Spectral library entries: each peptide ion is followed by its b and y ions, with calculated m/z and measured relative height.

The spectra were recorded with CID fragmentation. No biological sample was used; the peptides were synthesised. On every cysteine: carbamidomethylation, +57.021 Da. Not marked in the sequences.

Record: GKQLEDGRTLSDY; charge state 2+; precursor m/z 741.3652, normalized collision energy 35
297.1081 3 y2
314.1823 4 b3
384.1401 3 y3
427.2664 6 b4
463.7143 1 y8(2+)
493.2567 2 b9(2+)
497.2242 2 y4
528.2357 2 y9(2+)
549.7988 11 b10(2+)
556.3090 9 b5
584.7776 3 y10(2+)
593.3148 14 b11(2+)
598.2719 3 y5
648.8069 3 y11(2+)
650.8282 100 b12(2+)
671.3359 22 b6
712.8544 2 y12(2+)
728.3574 2 b7
754.3730 2 y6
811.3945 33 y7
884.4584 8 b8
926.4214 24 y8
985.5061 4 b9
1055.4640 21 y9
1098.5902 14 b10
1168.5481 19 y10
1296.6067 9 y11

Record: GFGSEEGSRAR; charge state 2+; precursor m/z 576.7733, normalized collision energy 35
175.1190 22 y1
205.0972 23 b2
246.1561 24 y2
262.1186 18 b3
273.6590 44 y5(2+)
338.1803 82 y6(2+)
349.1506 6 b4
402.2572 15 y3
446.2176 30 y8(2+)
454.1989 7 b9(2+)
474.7283 88 y9(2+)
478.1932 7 b5
489.2892 12 y4
546.3107 100 y5
548.2625 25 y10(2+)
607.2358 10 b6
664.2573 2 b7
675.3533 27 y6
751.2893 4 b8
804.3959 7 y7
891.4279 14 y8
907.3904 36 b9
948.4493 10 y9
978.4276 60 b10

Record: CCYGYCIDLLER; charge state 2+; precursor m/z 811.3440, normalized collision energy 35
304.1616 12 y2
321.0686 22 b2
417.2456 28 y3
484.1319 31 b3
530.3297 41 y4
541.1534 12 b4
569.7817 6 y9(2+)
645.3566 78 y5
651.3134 9 y10(2+)
704.2167 38 b5
731.3287 22 y11(2+)
758.4407 41 y6
864.2473 9 b6
918.4713 100 y7
977.3314 16 b7
1081.5347 28 y8
1092.3584 12 b8
1138.5562 84 y9
1205.4424 12 b9
1301.6195 59 y10
1318.5265 12 b10
1447.5691 9 b11